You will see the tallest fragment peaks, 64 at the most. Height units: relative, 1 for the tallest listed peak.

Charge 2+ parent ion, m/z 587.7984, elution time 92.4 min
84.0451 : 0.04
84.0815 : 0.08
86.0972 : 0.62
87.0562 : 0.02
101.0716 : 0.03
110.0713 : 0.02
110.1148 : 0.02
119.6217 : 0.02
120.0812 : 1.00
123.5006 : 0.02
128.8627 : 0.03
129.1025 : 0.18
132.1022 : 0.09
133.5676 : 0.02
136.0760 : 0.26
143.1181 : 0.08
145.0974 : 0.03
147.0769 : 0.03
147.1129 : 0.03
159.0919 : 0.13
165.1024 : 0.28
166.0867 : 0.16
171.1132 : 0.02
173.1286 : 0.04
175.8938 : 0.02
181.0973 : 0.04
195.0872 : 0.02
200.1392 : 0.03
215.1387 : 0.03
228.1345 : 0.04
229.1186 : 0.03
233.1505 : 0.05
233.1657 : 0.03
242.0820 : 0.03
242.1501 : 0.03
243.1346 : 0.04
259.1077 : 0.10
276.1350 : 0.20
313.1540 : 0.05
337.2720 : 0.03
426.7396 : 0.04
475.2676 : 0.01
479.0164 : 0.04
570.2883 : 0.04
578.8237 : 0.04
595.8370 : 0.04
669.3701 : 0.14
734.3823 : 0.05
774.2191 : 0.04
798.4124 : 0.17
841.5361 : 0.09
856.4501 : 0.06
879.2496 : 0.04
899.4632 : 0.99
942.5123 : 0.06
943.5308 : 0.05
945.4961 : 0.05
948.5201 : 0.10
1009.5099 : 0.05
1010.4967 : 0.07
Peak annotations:
m/z 166.0867: y1 +F
m/z 313.1540: y2 +F
m/z 669.3701: y5 +SRL
m/z 798.4124: y6 +E
m/z 899.4632: y7 +T
m/z 276.1350: b2 +FQ
m/z 1009.5099: b8
m/z 1010.4967: y8-17
m/z 259.1077: b2-17
m/z 84.0451: Imm-E-18
m/z 86.0972: Imm-L/I
m/z 101.0716: Imm-Q
m/z 120.0812: Imm-F
Shortlist:
1) FQTESRLFF - firm, 99%
PTMs: none; Formula: C56H79N13O15; Calculated mass: 1173.5819 Da; Error: +0.3 ppm; Intensity explained: 58%; Backbone bonds with an ion: 5 of 8; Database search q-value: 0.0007; Protein: Protein kinase C iota type (PRKCI, P41743); Protein positions: 322-330; Species: Homo sapiens; Measured neutral mass: 1173.582 Da

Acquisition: The sample analysed here came from Homo sapiens. Sample details: material: ovarian tumor tissue; clinical group: high-grade serous ovarian carcinoma; extract: MHC class I immunoprecipitated peptides (W6/32). Sample preparation did not include digestion with a protease. Measurements were performed with Q Exactive HF as the instrument.